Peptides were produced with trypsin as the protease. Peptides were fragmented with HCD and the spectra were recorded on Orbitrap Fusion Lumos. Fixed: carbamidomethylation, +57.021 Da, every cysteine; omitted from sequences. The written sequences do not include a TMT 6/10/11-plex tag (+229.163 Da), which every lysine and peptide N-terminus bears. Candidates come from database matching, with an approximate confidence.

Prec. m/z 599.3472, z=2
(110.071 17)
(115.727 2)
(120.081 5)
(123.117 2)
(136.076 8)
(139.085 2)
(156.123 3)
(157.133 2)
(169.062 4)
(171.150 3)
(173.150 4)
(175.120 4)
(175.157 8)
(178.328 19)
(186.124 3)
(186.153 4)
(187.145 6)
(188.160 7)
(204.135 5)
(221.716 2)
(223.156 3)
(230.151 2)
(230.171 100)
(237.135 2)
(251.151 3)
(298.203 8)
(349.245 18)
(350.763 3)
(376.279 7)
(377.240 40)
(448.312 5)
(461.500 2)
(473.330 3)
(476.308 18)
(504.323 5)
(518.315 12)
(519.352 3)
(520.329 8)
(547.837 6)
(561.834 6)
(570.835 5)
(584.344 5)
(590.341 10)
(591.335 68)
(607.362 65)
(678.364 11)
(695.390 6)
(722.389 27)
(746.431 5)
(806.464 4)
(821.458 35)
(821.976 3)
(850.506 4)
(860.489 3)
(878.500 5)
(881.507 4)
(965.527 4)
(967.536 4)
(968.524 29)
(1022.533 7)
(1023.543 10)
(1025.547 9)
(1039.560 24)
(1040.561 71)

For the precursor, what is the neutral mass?
The calculation (m/z − 1.00728) × 2 returns 1196.680 Da.

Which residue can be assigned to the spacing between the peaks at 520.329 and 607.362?
Subtraction gives 87.033, which matches the residue mass of serine (S) (87.032).

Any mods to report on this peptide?
No, there is none to report.

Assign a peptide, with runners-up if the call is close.
1) FVDSKSG 0.99

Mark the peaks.
520.329	y3
607.362	y4
722.389	y5
821.458	y6
377.240	b1
476.308	b2
591.335	b3
678.364	b4
518.315	b5^2
561.834	b6^2
349.245	a1
448.312	a2
590.341	prec-H2O^2
120.081	imm(F)
230.171	whole tag

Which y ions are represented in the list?
y3, y4, y5 and y6.